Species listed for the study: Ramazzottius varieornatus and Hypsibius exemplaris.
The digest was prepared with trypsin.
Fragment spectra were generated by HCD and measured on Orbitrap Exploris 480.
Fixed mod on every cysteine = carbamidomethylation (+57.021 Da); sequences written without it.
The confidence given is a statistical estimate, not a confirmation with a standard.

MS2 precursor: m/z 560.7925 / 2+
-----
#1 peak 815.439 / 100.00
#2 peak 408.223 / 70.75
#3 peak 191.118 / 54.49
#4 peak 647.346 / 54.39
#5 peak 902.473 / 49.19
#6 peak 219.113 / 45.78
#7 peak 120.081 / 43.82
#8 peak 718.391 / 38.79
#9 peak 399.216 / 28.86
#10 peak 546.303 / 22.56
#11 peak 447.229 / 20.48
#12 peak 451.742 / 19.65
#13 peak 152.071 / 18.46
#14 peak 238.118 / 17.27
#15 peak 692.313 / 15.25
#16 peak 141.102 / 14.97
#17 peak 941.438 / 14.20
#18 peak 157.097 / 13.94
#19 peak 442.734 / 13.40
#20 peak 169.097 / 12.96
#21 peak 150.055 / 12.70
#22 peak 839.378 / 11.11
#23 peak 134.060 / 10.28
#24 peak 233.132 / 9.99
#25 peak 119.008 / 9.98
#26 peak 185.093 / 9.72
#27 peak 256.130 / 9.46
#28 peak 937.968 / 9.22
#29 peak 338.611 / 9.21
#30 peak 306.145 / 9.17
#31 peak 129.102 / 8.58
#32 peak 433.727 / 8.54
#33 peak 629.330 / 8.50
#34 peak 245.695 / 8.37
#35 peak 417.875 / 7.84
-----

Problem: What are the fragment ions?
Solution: 447.229 is y4; 546.303 is y5 +V; 647.346 is y6 +T; 718.391 is y7 +A; 815.439 is y8 +P; 408.223 is y8 2+; 902.473 is y9 +S; 451.742 is y9 2+; 219.113 is b2 +AF; 306.145 is b3 +S; 629.330 is y6-H2O; 399.216 is y8-H2O 2+; 442.734 is y9-H2O 2+; 191.118 is a2; 141.102 is int. PA-CO; 157.097 is int. SP-CO; 169.097 is int. PA; 185.093 is int. SP; 238.118 is int. SPA-H2O; 256.130 is int. SPA; 120.081 is F immonium

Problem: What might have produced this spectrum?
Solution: AFSPATVNTGR, probability 0.99

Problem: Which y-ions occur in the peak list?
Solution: y4, y5, y6, y7, y8 and y9.

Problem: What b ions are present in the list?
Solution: b2 and b3.

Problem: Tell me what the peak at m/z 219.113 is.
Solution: The ion b2 gives the peak at m/z 219.113; it corresponds to the first 2 residues (AF), charge 1+.

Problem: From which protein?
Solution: Translocon Sec61/SecY plug domain-containing protein (RvY_04964-1, A0A1D1UTE7, Ramazzottius varieornatus), residues 195 to 205; it is shared, with other genes numbering 1.